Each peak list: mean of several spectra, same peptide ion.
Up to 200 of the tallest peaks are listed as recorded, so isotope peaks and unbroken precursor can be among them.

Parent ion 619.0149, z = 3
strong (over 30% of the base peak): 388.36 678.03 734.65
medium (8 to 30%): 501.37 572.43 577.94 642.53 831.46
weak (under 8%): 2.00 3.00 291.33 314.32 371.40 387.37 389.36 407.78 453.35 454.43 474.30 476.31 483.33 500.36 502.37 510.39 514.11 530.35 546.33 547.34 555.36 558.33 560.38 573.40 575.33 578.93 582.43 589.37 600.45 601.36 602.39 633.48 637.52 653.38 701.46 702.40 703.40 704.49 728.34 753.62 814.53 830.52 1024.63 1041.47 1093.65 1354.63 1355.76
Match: (+144.10)-EAEEVEPILEALPK(+144.10)
Confidence: almost certain
Modifications: an iTRAQ 4-plex tag on the N-terminus and an iTRAQ 4-plex tag on K14; Explained intensity: 86%; Bonds covered: 8 of 13; Species: Arabidopsis thaliana
Annotated peaks: b11++ = 678.03, b12++ = 734.65, y2+ = 388.36, b10++ = 642.53, b6+ = 831.46, y3+ = 501.37, y4+ = 572.43, y5+ = 701.46, y2+ iso1 = 389.36, b8+ = 1041.47, b5+ = 702.40, y3+ iso1 = 502.37, y1+ = 291.33, y4+ iso1 = 573.40, b5+ iso1 = 703.40

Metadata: The sample derives from Arabidopsis thaliana. Ion dissociation was performed by CID. Fragment tolerance: 0.5 m/z.